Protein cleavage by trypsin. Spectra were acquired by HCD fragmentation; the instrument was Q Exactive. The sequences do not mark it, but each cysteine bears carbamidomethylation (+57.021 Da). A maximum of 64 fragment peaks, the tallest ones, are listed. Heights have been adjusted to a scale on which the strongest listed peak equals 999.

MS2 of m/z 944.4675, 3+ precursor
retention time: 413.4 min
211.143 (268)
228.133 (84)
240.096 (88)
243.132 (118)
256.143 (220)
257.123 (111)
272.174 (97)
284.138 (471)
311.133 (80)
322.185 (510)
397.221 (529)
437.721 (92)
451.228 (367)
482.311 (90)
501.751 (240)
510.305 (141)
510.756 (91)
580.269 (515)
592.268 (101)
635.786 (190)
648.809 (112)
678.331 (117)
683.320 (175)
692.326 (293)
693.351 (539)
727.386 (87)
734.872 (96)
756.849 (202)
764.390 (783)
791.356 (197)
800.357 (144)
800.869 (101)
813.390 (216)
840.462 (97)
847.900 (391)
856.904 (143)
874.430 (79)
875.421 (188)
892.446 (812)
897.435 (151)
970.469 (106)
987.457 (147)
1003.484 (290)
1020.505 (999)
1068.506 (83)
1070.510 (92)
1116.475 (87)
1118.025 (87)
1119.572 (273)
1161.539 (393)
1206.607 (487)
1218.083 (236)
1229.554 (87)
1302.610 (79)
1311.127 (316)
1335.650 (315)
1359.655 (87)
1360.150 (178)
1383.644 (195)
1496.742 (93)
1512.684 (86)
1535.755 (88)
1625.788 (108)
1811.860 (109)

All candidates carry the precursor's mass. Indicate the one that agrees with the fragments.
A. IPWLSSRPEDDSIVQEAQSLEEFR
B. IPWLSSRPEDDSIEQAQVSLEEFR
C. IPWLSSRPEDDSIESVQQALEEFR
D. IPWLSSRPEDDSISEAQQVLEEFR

C, IPWLSSRPEDDSIESVQQALEEFR. Counting the matched b and y ions gives 19 for A, 22 for B, 30 for C and 23 for D.

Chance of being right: 99%
Annotation: b2 at 211.143, int(VQ) at 228.133, int(IE) at 243.132, int(PW-CO) at 256.143, int(QQ) at 257.123, int(PW) at 284.138, y2 at 322.185, b3 at 397.221, y7-H2O 2+ at 437.721, y3 at 451.228, a4 at 482.311, y8-H2O 2+ at 501.751, b4 at 510.305, y8 2+ at 510.756, y4 at 580.269, b11 2+ at 648.809, b12-H2O 2+ at 683.320, b12 2+ at 692.326, y5 at 693.351, int(PWLSSR) at 727.386, y6 at 764.390, b14 2+ at 813.390, b7 at 840.462, b15-H2O 2+ at 847.900, b15 2+ at 856.904, y7-H2O at 874.430, y7-NH3 at 875.421, y7 at 892.446, b16-H2O 2+ at 897.435, b17 2+ at 970.469, y17-H2O 2+ at 987.457, y8-NH3 at 1003.484, y8 at 1020.505, y19 2+ at 1118.025, y9 at 1119.572, y20 2+ at 1161.539, y10 at 1206.607, y21 2+ at 1218.083, y22-NH3 2+ at 1302.610, y22 2+ at 1311.127, y11 at 1335.650, y23 2+ at 1359.655, y23 2+ 13C at 1360.150, b12 at 1383.644, b13 at 1496.742, y13 at 1535.755, b14 at 1625.788, b16 at 1811.860